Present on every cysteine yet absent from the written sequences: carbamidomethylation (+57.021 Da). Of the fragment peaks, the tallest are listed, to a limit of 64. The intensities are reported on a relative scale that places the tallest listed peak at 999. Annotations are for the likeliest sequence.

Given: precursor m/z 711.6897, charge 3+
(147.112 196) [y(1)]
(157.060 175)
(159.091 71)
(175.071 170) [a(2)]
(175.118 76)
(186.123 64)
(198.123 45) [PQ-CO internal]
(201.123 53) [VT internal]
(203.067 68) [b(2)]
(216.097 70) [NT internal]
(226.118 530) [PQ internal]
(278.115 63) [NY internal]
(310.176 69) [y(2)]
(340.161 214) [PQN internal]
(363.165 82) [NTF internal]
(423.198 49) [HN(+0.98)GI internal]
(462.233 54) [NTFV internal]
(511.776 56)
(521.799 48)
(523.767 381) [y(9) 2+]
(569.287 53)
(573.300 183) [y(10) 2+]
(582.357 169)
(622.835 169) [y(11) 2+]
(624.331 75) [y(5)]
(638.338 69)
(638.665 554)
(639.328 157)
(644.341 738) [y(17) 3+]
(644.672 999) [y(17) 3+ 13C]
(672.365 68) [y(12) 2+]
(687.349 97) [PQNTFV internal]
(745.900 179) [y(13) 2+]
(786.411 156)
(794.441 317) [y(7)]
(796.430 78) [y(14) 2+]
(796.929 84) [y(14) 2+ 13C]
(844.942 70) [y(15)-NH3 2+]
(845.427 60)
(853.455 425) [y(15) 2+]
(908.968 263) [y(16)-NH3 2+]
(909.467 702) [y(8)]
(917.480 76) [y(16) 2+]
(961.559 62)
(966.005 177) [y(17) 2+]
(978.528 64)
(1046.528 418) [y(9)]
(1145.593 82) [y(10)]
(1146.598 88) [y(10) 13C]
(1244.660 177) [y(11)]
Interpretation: SDPQNTFVVVHN(+0.98)GIVTNYK
Assignment confidence: high, 99%
Modified residues: deamidation on N12 | Chemical formula: C95H145N25O31 | Matched intensity: 80% | Backbone bonds with an ion: 14 of 18 | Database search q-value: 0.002 | Observed mass: 2132.047 Da

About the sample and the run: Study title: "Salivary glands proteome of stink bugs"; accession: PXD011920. The protein sample was treated with trypsin for digestion. Source instrument: Q Exactive Plus.